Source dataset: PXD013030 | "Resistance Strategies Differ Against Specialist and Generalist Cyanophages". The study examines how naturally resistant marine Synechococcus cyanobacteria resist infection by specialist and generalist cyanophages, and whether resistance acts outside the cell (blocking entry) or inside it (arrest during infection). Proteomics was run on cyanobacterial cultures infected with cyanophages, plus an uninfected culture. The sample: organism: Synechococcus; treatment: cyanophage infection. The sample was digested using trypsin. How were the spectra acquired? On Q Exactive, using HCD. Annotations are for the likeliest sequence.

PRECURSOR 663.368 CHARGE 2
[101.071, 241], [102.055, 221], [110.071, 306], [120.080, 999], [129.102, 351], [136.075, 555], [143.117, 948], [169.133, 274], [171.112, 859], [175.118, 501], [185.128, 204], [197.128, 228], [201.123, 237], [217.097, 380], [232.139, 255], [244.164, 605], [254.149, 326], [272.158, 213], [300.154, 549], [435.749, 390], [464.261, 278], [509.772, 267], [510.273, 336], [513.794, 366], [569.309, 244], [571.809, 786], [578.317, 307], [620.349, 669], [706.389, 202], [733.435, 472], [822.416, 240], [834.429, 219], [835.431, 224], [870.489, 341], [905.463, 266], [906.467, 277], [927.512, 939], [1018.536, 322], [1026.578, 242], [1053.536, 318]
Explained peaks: {"y1 +R": 175.118, "y2 +G": 232.139, "y5 +FQL": 620.349, "y6 +I": 733.435, "y7 +H": 870.489, "y7^2": 435.749, "y8 +G": 927.512, "y8^2": 464.261, "y9 +V": 1026.578, "y9^2": 513.794, "y10^2 +E": 578.317, "b2 +GI": 171.112, "b3 +E": 300.154, "b7": 706.389, "y10-H2O^2": 569.309, "a2": 143.117, "a3": 272.158, "Q immonium": 101.071, "E immonium": 102.055, "H immonium": 110.071, "F immonium": 120.080}
Best hit: GIEVGHIFQLGR (99%)
Modifications: none
Elemental formula: C60H96N18O16
Calculated monoisotopic mass: 1324.7252 Da
Share of listed intensity explained: 60%
Backbone bonds with an ion: 8 of 11
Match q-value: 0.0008
Residues the ladder does not order: G1-I2, F8-L10